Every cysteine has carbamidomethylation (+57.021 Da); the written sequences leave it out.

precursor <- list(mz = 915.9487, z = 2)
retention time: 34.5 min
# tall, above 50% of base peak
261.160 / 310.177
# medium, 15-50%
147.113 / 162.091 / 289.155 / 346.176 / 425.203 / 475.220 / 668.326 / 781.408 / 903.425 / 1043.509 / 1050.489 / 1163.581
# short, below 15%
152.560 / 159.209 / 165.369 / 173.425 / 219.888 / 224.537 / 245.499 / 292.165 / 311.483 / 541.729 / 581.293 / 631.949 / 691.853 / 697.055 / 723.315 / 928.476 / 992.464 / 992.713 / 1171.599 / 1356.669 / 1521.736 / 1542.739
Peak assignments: 147.113 (y1+), 310.177 (y2+), 425.203 (y3+), 581.293 (y5+), 668.326 (y6+), 781.408 (y7+), 928.476 (y8+), 1043.509 (y9+), 1171.599 (y10+), 1356.669 (y12+), 1542.739 (y14+), 289.155 (b2+), 346.176 (b3+), 475.220 (b4+), 903.425 (b8+), 1050.489 (b9+), 1163.581 (b10+), 1521.736 (b14+), 292.165 (y2-H2O+), 261.160 (a2+)
Ranking:
#1 [Delta:H(2)C(2)]-VYGEGQKDFISGVDYK	very likely
Monoisotopic mass: 1829.8836 Da
Precursor error: -0.4 ppm
Share of listed intensity explained: 77%
Bonds covered: 12 of 15
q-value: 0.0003
From protein: Uncharacterized protein (Fjoh_0601, A5FMD1)
Protein positions: 1309-1324
Measured neutral mass: 1829.883 Da
Residues whose order the peaks leave open: V1-Y2, G5-Q6, G12-V13

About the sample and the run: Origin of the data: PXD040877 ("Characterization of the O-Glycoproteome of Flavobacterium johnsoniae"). The material is from Flavobacterium johnsoniae UW101. The sample: strain: UW101; extract: SDS-PAGE gel bands, trypsin digest. Enzyme: trypsin. The mass spectrometer used for acquisition was Orbitrap Fusion Lumos.